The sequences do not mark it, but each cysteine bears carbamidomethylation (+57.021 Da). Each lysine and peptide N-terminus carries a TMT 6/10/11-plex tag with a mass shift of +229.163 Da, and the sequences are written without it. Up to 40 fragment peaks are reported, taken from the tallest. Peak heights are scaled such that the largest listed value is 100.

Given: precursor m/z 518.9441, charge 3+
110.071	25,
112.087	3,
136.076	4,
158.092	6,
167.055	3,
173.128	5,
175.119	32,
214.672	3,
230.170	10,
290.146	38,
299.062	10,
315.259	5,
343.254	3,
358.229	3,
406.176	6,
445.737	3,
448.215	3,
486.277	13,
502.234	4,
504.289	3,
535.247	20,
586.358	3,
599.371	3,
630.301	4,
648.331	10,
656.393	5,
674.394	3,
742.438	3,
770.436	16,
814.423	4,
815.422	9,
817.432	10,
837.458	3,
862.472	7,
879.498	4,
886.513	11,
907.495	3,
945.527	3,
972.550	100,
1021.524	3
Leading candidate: QAGLGNHLSGSER
Est. probability: 0.99
Close rivals: nothing close
Modified residues: only the fixed ones | Elemental formula: C61[13C]4H108N21[15N]O22 | Calculated mass: 1553.8113 Da | Protein match: Transforming growth factor-beta-induced protein ig-h3 (TGFBI, Q15582) | Residues: 397-409 | Species: Homo sapiens
Matched peaks:
110.071	25 "immonium H",
112.087	3 "immonium R-NH3",
136.076	4 "n/a",
158.092	6 "y1-NH3",
167.055	3 "n/a",
173.128	5 "n/a",
175.119	32 "y1",
214.672	3 "n/a",
230.170	10 "cleaved tag",
290.146	38 "n/a",
299.062	10 "n/a",
315.259	5 "n/a",
343.254	3 "n/a",
358.229	3 "b1",
406.176	6 "n/a",
445.737	3 "b7-NH3²⁺",
448.215	3 "y4",
486.277	13 "n/a",
502.234	4 "n/a",
504.289	3 "n/a",
535.247	20 "y5",
586.358	3 "n/a",
599.371	3 "b4",
630.301	4 "n/a",
648.331	10 "y6",
656.393	5 "b5",
674.394	3 "n/a",
742.438	3 "a6",
770.436	16 "b6",
814.423	4 "n/a",
815.422	9 "n/a",
817.432	10 "n/a",
837.458	3 "n/a",
862.472	7 "n/a",
879.498	4 "a7",
886.513	11 "n/a",
907.495	3 "b7",
945.527	3 "n/a",
972.550	100 "n/a",
1021.524	3 "n/a"

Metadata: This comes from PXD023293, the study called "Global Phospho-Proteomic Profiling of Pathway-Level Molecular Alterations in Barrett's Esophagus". This sample is of Homo sapiens origin. Enzyme: trypsin. Instrument of acquisition: Q Exactive HF-X. The software merged each recognised isotope cluster into one peak at charge 1.